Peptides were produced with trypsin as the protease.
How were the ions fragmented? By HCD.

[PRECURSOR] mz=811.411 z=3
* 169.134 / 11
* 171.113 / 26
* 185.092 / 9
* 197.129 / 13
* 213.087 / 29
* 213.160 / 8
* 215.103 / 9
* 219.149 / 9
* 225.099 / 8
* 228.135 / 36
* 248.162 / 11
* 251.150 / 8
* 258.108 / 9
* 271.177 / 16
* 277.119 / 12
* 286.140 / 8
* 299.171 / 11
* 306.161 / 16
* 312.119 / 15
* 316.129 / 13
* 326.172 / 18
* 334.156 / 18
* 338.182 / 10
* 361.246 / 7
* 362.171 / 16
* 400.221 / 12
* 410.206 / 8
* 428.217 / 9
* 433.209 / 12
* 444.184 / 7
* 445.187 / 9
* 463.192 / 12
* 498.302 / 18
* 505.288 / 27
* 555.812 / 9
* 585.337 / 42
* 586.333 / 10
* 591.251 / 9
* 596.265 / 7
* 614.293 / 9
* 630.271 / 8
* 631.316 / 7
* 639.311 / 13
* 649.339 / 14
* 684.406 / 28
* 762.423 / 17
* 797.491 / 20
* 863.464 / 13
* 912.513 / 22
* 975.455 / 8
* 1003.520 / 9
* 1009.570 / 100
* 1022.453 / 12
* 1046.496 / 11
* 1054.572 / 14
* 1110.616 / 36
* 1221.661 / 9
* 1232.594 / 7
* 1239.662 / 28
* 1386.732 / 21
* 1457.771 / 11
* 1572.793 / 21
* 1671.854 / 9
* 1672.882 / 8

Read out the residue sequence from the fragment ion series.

The precursor, m/z 811.411 with charge state 3+, has neutral mass 2431.211 Da.

Starting from water plus a proton (19.018), the y series reads from the C-terminus:
y2 248.162: +229.144 = possibly K + T
y3 361.246: +113.084 = L/I
y4 498.302: +137.056 = H
y5 585.337: +87.035 = S
y6 684.406: +99.069 = V
y7 797.491: +113.085 = L/I
y8 912.513: +115.022 = D
y9 1009.570: +97.057 = P
y10 1110.616: +101.046 = T
y11 1239.662: +129.046 = E
y12 1386.732: +147.070 = F
y13 1457.771: +71.039 = A
y14 1572.793: +115.022 = D
y15 1671.854: +99.061 = V
What remains between the final y ion and the whole peptide (MH+)? 760.36 = an open gap

Here is the b series, read from the N-terminus and starting from a proton (1.007):
b2 171.113: +170.106 = possibly A + V, or G + L/I
b3 228.135: +57.022 = G
b4 299.171: +71.036 = A
b5 428.217: +129.046 = E
b6 614.293: +186.076 = W
b ion 975.455: +361.162 = an open gap
b ion 1046.496: +71.041 = A

Given the precursor mass, the b ion at 614.293 and the y ion at 1671.854 break bonds that are 147.08 apart: F

Combined: (170.106 Da)GAEWFVDAFETPDLVSHL(229.144 Da). These steps give only the mass of each gap. Read L as L or I.

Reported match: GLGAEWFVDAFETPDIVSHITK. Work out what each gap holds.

- GL: calculated 170.106, observed 170.106
- TK: calculated 229.143, observed 229.144
The whole peptide comes to 2431.206 Da, against 2431.211 measured.

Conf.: secure
Explained peaks: y9 = 1009.570 | y5 = 585.337 | b3 = 228.135 | y10 = 1110.616 | internal-PD = 213.087 | y11 = 1239.662 | y6 = 684.406 | y9^2+ = 505.288 | b2 = 171.113 | y8 = 912.513 | y12 = 1386.732 | y14 = 1572.793 | y7 = 797.491 | internal-PDI = 326.172 | internal-WF = 334.156 | y4 = 498.302 | internal-FVD = 362.171 | a4 = 271.177 | internal-WF-28 = 306.161 | internal-EW = 316.129 | internal-FE = 277.119 | a5 = 400.221 | internal-FVDA = 433.209 | y2 = 248.162 | b10 = 1046.496 | y13 = 1457.771 | b4 = 299.171 | internal-SHI = 338.182 | b6 = 614.293 | b5 = 428.217 | internal-PD-28 = 185.092 | y15 = 1671.854 | y11-18 = 1221.661 | internal-VD = 215.103 | y10^2+ = 555.812 | internal-GAE = 258.108 | b9 = 975.455 | internal-VDA = 286.140 | internal-IV = 213.160 | b5-18 = 410.206 | internal-SH = 225.099 | internal-HI = 251.150 | y3 = 361.246